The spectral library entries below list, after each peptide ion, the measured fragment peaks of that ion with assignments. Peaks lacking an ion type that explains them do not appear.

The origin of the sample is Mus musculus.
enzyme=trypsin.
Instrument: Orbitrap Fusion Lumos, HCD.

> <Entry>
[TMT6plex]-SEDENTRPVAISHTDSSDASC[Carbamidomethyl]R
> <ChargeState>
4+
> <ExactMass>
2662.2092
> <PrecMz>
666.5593
m/z Intensity ion
175.118 9 y1
225.098 6 internal SH
230.170 14 whole tag
268.165 5 internal PVA
318.122 5 y2-NH3
422.181 5 y3
446.245 7 b2
493.218 38 y4
531.256 11 b7(2+)
559.220 8 y10-H2O(2+)
561.272 21 b3
589.635 6 b14(3+)
608.246 11 y5
627.976 15 b15(3+)
629.316 9 b9(2+)
662.057 27 prec-H2O(4+)
662.309 23 prec-NH3(4+)
664.836 51 b10(2+)
690.314 10 b4
695.277 15 y6
721.378 37 b11(2+)
724.339 5 b18(3+)
755.888 48 b12-H2O(2+)
764.894 100 b12(2+)
782.309 56 y7
804.357 7 b5
833.424 7 b13(2+)
879.326 4 y8-H2O
897.336 52 y8
980.374 11 y9-H2O
998.384 60 y9
1044.482 6 b7-NH3
1222.475 6 y11
$$$$
How sure: 99%

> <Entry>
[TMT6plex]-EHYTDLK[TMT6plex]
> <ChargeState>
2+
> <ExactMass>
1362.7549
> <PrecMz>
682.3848
m/z Intensity ion
230.170 100 whole tag
273.135 9 internal HY-CO
301.130 17 internal HY
331.218 41 a1
359.213 74 b1
376.276 48 y1
468.277 23 a2
489.360 98 y2
496.272 62 b2
503.283 12 y6(2+)
517.205 7 internal HYTD
604.387 21 y3
631.340 23 a3
659.335 32 b3
673.378 14 prec-H2O(2+)
705.434 62 y4
742.376 4 b4-H2O
760.383 12 b4
857.398 6 b5-H2O
868.497 57 y5
875.409 84 b5
960.499 7 a6
988.493 18 b6
1005.555 46 y6
$$$$
How sure: 99%

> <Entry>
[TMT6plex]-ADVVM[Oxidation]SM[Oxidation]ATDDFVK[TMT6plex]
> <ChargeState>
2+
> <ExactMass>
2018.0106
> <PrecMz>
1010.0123
m/z Intensity ion
120.081 4 immonium F
230.170 64 whole tag
273.212 12 a1
301.207 16 b1
376.276 54 y1
388.239 10 a2
416.234 100 b2
475.344 15 y2
487.308 25 a3
515.303 57 b3
586.376 45 a4
614.371 48 b4
622.412 45 y3
697.408 14 b5-CH4SO
737.439 20 y4
761.406 5 b5
784.440 10 b6-CH4SO
848.439 4 b6
852.466 15 y5
931.475 4 b7-CH4SO
953.514 12 y6
1024.549 10 y7
1025.552 12 y7+i
1107.585 9 y8-CH4SO
1108.588 11 y8-CH4SO+i
1194.617 11 y9-CH4SO
1341.651 4 y10-CH4SO
1342.656 6 y10-CH4SO+i
$$$$
How sure: 99%

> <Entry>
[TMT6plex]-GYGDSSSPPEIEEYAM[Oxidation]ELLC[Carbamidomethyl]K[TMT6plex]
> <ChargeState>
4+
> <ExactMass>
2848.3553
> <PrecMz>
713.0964
m/z Intensity ion
136.075 11 immonium Y
227.102 14 internal PE
230.170 21 whole tag
243.134 4 internal EI
268.657 5 y2(2+)
277.085 11 internal M[Oxidation]E
324.155 18 internal PPE
340.186 5 internal PEI
348.123 5 internal AM[Oxidation]E
376.276 48 y1
422.259 4 a2
437.240 8 internal PPEI
450.255 6 b2
507.277 10 b3
536.307 100 y2
566.282 9 internal PPEIE
598.272 6 internal PEIEE
622.303 49 b4
649.391 70 y3
681.342 4 a5
695.324 16 internal PPEIEE
709.336 18 b5
761.339 4 internal PEIEEY
762.474 19 y4
768.372 11 a6
778.357 20 b6-H2O
796.367 34 b6
855.404 34 a7
865.390 36 b7-H2O
883.399 59 b7
891.517 15 y5
974.553 8 y6-CH4SO
1045.591 7 y7-CH4SO
1208.651 5 y8-CH4SO
$$$$
How sure: 99%

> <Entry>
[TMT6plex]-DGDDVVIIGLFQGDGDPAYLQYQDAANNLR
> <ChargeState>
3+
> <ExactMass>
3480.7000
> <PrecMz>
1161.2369
m/z Intensity ion
120.081 10 immonium F
136.076 6 immonium Y
141.102 4 internal PA-CO
169.097 11 internal PA
175.119 9 y1
230.170 7 whole tag
276.134 8 internal FQ
284.197 6 internal IIG
288.202 5 y2
332.160 11 internal PAY
345.197 14 b1
402.246 3 y3
445.245 4 internal PAYL
499.259 4 y4-NH3
516.289 4 y4
517.245 8 b3
573.302 5 internal PAYLQ
587.326 11 y5
632.272 39 b4
641.335 4 y6-NH3
658.363 37 y6
703.346 5 a5
731.341 37 b5
773.390 11 y7
802.414 11 a6
812.396 4 b6-H2O
830.409 100 b6
884.419 5 y8-NH3
901.447 15 y8
915.498 8 a7
943.493 71 b7
1056.578 32 b8
1064.512 30 y9
1113.599 29 b9
1175.544 12 y10-NH3
1192.570 22 y10
1198.682 3 a10
1226.685 18 b10
1305.654 32 y11
1373.750 5 b11
1468.717 16 y12
1501.807 4 b12
1619.784 5 y14-NH3
1636.808 64 y14
1808.854 4 y16
1845.906 4 b16
$$$$
How sure: 99%